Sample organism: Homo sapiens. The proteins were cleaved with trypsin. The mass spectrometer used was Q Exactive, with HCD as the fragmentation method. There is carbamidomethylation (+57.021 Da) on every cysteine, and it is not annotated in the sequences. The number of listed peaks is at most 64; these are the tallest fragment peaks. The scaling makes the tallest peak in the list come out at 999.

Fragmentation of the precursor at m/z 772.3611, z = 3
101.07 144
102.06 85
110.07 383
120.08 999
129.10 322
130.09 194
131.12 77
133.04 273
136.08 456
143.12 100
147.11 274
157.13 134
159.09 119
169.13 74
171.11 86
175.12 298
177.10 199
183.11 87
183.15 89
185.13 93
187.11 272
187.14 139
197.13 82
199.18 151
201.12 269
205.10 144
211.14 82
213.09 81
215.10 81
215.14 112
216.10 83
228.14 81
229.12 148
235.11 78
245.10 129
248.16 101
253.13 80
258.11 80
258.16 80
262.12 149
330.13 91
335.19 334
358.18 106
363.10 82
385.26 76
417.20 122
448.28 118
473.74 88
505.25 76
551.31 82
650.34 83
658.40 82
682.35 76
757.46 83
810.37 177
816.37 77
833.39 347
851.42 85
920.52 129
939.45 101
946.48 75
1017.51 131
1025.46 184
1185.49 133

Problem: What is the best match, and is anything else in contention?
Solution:
#1 QEPM[+15.9949]LFALAICSQCSDISTK (0.99)

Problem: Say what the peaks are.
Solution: 101.07: a1, 102.06: immonium E, 120.08: immonium F, 129.10: y1-H2O, 130.09: y1-NH3, 133.04: immonium C(cam), 147.11: y1, 248.16: y2, 258.11: b2, 335.19: y3, 358.18: internal-PM[+15.9949]L, 363.10: internal-CSD, 417.20: internal-DIST, 448.28: y4, 505.25: internal-PM[+15.9949]LF, 650.34: y6, 810.37: y7, 816.37: b7-NH3, 833.39: b7, 946.48: b8, 1017.51: b9, 1025.46: y9, 1185.49: y10

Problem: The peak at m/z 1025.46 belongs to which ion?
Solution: The ion at m/z 1025.46 is y9, corresponding to the last 9 residues (SQCSDISTK), charge 1+.

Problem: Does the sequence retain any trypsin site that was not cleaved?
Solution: None.